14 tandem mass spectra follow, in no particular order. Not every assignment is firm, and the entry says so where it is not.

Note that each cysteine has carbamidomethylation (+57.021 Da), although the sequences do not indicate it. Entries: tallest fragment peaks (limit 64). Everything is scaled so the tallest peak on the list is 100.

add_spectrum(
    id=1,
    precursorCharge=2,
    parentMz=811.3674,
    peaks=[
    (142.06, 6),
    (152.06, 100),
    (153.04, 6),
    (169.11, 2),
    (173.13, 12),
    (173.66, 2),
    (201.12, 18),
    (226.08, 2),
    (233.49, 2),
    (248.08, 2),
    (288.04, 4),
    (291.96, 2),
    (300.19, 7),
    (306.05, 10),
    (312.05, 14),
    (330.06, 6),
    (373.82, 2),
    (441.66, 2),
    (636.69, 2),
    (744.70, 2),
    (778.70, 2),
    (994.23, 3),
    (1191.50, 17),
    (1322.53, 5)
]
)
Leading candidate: TVVMGGDEEAEEEVK (tentative)
What each peak is: 173.13 = a2 | 201.12 = b2 | 300.19 = b3 | 1191.50 = y11 | 1322.53 = y12

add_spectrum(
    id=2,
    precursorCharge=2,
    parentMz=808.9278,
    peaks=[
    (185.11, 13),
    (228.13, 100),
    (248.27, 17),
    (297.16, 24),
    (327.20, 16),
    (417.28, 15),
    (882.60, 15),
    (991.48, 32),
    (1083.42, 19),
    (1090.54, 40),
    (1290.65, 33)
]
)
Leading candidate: LNVTVVDSNQSALEK (fairly confident)
What each peak is: 228.13 = b2 | 327.20 = b3 | 1090.54 = y10 | 1290.65 = y12

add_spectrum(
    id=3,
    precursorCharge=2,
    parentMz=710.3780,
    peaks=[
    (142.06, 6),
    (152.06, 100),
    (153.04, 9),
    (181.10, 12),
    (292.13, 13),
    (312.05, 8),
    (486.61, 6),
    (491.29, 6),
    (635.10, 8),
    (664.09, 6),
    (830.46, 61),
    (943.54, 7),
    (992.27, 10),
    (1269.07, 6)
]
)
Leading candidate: YQNAIPEIVSGTK (fairly confident)
What each peak is: 292.13 = b2 | 491.29 = y5 | 830.46 = y8 | 943.54 = y9

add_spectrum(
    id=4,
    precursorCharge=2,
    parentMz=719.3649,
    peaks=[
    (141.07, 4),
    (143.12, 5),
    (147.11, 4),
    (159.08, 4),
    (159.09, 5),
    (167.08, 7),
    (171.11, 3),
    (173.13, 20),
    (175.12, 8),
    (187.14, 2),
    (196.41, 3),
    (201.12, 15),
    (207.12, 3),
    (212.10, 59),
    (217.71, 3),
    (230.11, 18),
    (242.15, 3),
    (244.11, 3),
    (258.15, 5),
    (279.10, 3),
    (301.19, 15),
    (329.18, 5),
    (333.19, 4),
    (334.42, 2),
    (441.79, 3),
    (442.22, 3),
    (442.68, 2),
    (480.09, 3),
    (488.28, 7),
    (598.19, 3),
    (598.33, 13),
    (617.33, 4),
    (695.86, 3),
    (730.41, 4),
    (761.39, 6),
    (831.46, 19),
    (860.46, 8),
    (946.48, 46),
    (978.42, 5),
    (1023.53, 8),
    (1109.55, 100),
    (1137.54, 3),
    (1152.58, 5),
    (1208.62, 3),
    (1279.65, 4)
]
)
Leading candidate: ASAVYDTLEAELR (confident)
What each peak is: 141.07 = b2-H2O | 143.12 = int AV-CO | 159.08 = b2 | 171.11 = int AV | 175.12 = y1 | 212.10 = b3-H2O | 230.11 = b3 | 258.15 = int SAV | 279.10 = int YD | 301.19 = a4 | 329.18 = b4 | 488.28 = y4 | 617.33 = y5 | 730.41 = y6 | 831.46 = y7 | 946.48 = y8 | 1109.55 = y9 | 1208.62 = y10 | 1279.65 = y11

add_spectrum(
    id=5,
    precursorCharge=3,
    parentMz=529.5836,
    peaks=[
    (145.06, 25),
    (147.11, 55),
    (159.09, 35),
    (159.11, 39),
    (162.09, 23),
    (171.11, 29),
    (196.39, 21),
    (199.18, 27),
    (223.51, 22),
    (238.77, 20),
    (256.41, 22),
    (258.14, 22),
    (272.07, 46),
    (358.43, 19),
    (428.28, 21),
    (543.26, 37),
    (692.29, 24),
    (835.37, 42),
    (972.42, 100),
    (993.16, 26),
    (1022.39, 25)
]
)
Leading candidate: ECVLIHLDSDEEK (fairly confident)
What each peak is: 147.11 = y1 | 258.14 = y2-H2O | 272.07 = b2-H2O | 543.26 = y9^2+ | 835.37 = y7 | 972.42 = y8

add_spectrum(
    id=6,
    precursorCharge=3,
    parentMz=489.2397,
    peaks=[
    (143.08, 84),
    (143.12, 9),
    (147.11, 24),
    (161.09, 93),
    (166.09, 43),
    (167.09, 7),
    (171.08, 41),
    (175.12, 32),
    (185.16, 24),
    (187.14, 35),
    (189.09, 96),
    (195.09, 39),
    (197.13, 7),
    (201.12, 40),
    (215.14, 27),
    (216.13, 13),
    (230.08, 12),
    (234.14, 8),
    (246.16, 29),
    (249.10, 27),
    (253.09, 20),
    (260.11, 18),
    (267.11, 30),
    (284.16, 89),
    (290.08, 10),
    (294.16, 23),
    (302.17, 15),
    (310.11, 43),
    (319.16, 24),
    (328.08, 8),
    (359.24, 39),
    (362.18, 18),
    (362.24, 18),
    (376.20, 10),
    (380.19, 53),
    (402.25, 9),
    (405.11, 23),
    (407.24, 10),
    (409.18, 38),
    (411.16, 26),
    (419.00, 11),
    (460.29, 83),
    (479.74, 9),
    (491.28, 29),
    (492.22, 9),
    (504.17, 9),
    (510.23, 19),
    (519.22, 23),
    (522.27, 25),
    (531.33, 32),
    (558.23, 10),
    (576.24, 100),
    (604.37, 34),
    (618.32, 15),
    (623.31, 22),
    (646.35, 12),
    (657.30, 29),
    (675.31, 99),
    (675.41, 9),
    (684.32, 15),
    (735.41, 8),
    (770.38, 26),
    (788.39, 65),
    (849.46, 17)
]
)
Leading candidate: VCEDLNMLESKK (fairly confident)
What each peak is: 147.11 = y1 | 260.11 = b2 | 362.24 = y3 | 491.28 = y4 | 504.17 = b4 | 604.37 = y5 | 675.31 = y11-NH3^2+ | 735.41 = y6 | 849.46 = y7

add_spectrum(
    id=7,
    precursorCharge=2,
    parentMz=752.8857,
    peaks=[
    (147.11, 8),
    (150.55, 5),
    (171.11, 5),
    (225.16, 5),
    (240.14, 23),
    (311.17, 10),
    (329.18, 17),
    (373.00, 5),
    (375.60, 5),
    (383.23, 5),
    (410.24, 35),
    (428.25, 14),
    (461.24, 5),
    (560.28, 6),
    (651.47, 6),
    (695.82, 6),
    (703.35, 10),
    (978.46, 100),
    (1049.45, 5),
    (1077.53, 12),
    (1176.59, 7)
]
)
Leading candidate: GTVAVVPEYQGDAAK (fairly confident)
What each peak is: 147.11 = y1 | 171.11 = int VA | 240.14 = b3-H2O | 311.17 = b4-H2O | 329.18 = b4 | 410.24 = b5-H2O | 428.25 = b5 | 461.24 = y5 | 978.46 = y9 | 1077.53 = y10 | 1176.59 = y11

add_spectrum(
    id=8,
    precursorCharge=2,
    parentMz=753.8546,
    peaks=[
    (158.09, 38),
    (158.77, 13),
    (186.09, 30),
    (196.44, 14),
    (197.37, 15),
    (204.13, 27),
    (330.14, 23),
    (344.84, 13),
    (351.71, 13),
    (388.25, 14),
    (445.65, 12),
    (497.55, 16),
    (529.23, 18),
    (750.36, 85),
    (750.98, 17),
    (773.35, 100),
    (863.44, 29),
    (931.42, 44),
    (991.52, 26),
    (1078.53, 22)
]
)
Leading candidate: NAENSQISSSGDIGK (confident)
What each peak is: 158.09 = a2 | 186.09 = b2 | 204.13 = y2 | 750.36 = y8 | 863.44 = y9 | 931.42 = b9 | 991.52 = y10 | 1078.53 = y11

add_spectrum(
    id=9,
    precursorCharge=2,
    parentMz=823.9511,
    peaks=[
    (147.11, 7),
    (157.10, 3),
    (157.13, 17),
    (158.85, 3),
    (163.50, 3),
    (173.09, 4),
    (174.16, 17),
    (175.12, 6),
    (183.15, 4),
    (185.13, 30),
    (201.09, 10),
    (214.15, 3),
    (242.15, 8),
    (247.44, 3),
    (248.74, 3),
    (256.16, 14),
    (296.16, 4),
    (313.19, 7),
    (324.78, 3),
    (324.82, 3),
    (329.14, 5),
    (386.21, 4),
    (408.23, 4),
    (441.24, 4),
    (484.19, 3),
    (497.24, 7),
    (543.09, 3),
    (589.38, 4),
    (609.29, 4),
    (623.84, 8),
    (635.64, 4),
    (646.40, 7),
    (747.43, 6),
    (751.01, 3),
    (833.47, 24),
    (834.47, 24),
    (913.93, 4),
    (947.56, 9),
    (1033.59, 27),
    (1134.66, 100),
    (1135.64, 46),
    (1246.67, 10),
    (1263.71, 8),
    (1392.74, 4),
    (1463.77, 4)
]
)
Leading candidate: ALAEQTSLSTGSQLIK (fairly confident)
What each peak is: 147.11 = y1 | 157.13 = a2 | 173.09 = int AE-CO | 185.13 = b2 | 201.09 = int AE | 214.15 = int QL-CO | 242.15 = int QL | 256.16 = b3 | 833.47 = y8 | 834.47 = y8 iso1 | 1033.59 = y10

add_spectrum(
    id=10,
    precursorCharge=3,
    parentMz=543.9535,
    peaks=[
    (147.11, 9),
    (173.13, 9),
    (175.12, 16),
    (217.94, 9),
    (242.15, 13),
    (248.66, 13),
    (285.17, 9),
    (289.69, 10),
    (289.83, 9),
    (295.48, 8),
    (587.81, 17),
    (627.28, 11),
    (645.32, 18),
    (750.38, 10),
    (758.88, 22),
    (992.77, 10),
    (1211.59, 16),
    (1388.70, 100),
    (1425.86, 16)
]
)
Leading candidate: LQVDEITEEIERR (fairly confident)
What each peak is: 175.12 = y1 | 242.15 = b2 | 587.81 = y9^2+ | 645.32 = y10^2+ | 750.38 = y12-NH3^2+ | 758.88 = y12^2+ | 1388.70 = y11

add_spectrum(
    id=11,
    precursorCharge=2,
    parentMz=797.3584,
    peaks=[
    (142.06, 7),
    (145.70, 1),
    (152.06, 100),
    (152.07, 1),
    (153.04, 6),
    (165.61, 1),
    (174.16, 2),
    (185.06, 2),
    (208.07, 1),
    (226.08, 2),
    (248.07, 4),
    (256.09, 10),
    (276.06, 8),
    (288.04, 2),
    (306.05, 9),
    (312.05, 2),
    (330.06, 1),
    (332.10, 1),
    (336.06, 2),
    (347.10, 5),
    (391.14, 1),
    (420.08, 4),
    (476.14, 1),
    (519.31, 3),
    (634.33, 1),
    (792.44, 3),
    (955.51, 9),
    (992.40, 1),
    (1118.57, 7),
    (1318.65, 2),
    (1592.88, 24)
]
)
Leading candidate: DCAEYYTTASLATK (fairly confident)
What each peak is: 276.06 = b2 | 347.10 = b3 | 476.14 = b4 | 519.31 = y5 | 792.44 = y8 | 955.51 = y9 | 1118.57 = y10 | 1318.65 = y12

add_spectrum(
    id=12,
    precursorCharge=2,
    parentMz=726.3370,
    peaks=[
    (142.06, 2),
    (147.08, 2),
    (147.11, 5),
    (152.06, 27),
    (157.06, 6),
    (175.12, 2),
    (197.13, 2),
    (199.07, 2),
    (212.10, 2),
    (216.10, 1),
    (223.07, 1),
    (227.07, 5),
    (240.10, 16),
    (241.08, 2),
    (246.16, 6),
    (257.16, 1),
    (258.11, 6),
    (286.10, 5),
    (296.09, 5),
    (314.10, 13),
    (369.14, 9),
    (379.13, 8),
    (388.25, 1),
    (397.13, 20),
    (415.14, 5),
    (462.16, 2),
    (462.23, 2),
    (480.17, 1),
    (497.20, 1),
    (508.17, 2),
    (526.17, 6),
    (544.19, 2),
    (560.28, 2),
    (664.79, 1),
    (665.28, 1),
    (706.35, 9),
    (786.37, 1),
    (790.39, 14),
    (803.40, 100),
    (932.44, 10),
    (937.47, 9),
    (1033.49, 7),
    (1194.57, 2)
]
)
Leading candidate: EQEQFGDETLQK (fairly confident)
What each peak is: 147.11 = y1 | 240.10 = b2-H2O | 241.08 = b2-NH3 | 257.16 = y2-H2O | 258.11 = b2 | 369.14 = b3-H2O | 388.25 = y3 | 497.20 = b4-H2O | 790.39 = y7 | 937.47 = y8 | 1194.57 = y10

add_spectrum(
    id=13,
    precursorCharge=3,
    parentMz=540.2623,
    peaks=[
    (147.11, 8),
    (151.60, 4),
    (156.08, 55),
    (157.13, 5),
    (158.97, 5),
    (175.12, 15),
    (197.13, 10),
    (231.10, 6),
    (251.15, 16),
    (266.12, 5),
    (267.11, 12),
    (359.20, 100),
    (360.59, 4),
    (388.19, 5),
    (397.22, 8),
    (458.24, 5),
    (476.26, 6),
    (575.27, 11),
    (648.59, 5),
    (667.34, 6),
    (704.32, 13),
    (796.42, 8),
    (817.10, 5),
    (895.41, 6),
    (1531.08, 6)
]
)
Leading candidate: LHSLSEFTETDPSR (fairly confident)
What each peak is: 175.12 = y1 | 231.10 = int TE | 251.15 = b2 | 359.20 = y3 | 458.24 = b8^2+ | 575.27 = y5 | 667.34 = b6 | 704.32 = y6

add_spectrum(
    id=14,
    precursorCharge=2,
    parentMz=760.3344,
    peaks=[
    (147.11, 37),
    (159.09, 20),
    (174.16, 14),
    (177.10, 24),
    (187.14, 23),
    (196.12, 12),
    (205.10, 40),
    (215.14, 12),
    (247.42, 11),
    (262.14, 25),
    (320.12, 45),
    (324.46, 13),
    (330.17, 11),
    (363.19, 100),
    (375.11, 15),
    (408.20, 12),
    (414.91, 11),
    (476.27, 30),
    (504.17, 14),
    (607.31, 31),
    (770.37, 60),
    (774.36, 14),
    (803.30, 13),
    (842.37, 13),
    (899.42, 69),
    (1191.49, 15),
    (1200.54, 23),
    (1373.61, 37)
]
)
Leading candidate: FGDSDVEYMITDK (confident)
What each peak is: 147.11 = y1 | 177.10 = a2 | 187.14 = int IT-CO | 205.10 = b2 | 215.14 = int IT | 262.14 = y2 | 320.12 = b3 | 330.17 = int ITD | 363.19 = y3 | 375.11 = int GDSD | 476.27 = y4 | 504.17 = b5-H2O | 607.31 = y5 | 770.37 = y6 | 899.42 = y7 | 1200.54 = y10

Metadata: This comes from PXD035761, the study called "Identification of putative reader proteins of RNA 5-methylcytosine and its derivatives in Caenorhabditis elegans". The sample comes from Caenorhabditis elegans. RNA pulldown study to find proteins that read 5-methylcytosine (m5C) and its oxidised derivatives (hm5C, hm5Cm, f5C) in C. elegans. Biotinylated RNA baits carrying modified cytosines in single-strand, double-strand and loop contexts were incubated with whole-worm lysates from gravid adults, with beads-only and unmodified-C baits as controls, in biological triplicate. Digest: trypsin. Instrument | Q Exactive. Charge deconvolution was applied to those fragments whose charge was readable.